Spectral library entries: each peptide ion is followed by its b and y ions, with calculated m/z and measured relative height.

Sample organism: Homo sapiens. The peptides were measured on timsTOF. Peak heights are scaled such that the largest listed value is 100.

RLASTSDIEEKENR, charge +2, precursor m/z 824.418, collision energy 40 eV
546.299 49 y4
616.341 100 b6
804.385 69 y6
844.452 40 b8
917.469 34 y7
1307.607 40 y11

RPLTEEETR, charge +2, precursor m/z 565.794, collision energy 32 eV
276.167 100 y2
534.252 91 y4
597.336 69 b5
663.294 33 y5
726.378 69 b6
764.342 90 y6
855.421 64 b7
877.426 85 y7
956.468 42 b8
974.479 65 y8

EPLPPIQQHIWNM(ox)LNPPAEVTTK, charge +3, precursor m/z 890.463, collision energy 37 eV
340.187 28 b3
478.756 69 y9^2
648.356 100 y6
745.409 52 y7
842.462 38 y8
857.443 51 b14^2
947.978 53 y16^2
956.505 29 y9
1011.517 22 b17^2
1069.589 14 y10
1111.557 91 b19^2
1117.075 84 y19^2
1153.636 23 b10
1165.602 85 y20^2

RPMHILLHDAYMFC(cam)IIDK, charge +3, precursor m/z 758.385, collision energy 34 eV
262.140 97 y2
499.789 100 b8^2
557.303 97 b9^2
592.821 64 b10^2
635.345 18 b5
648.339 67 y5
674.353 41 b11^2
706.820 60 y11^2
739.873 60 b12^2
748.429 28 b6
795.407 36 y6
861.513 17 b7
893.423 97 b14^2
926.447 83 y7
1184.636 61 b10

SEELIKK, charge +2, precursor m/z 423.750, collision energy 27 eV
217.082 33 b2
275.208 19 y2
346.124 25 b3
388.292 45 y3
459.209 31 b4
501.376 67 y4
630.419 100 y5
700.388 26 b6
759.461 26 y6